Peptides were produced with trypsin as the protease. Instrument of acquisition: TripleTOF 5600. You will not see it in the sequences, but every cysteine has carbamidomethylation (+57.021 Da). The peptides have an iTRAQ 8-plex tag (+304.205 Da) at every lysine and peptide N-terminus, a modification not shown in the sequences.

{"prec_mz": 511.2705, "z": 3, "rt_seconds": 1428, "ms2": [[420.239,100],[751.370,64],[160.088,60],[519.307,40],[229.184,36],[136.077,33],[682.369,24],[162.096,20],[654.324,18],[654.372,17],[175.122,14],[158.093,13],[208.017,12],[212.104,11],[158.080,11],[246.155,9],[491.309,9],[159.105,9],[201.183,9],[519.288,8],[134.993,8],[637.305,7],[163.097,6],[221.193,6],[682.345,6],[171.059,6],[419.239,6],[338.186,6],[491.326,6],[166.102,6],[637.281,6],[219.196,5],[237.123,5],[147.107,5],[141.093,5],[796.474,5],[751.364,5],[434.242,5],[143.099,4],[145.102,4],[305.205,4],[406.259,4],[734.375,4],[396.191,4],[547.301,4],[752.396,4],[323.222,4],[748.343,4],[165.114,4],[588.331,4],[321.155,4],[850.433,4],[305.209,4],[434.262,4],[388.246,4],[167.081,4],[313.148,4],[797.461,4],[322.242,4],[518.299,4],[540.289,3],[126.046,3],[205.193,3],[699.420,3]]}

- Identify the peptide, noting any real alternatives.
  DVYVPNTTYR [99%]

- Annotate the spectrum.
  136.077 Y immonium | 158.093 y1-NH3 | 175.122 y1 | 212.104 internal PN | 313.148 internal PNT | 321.155 y2-NH3 | 338.186 y2 | 420.239 b1 | 491.309 a2 | 519.307 b2 | 637.305 y5-NH3 | 654.324 y5 | 654.372 a3 | 682.369 b3 | 751.370 y6 | 850.433 y7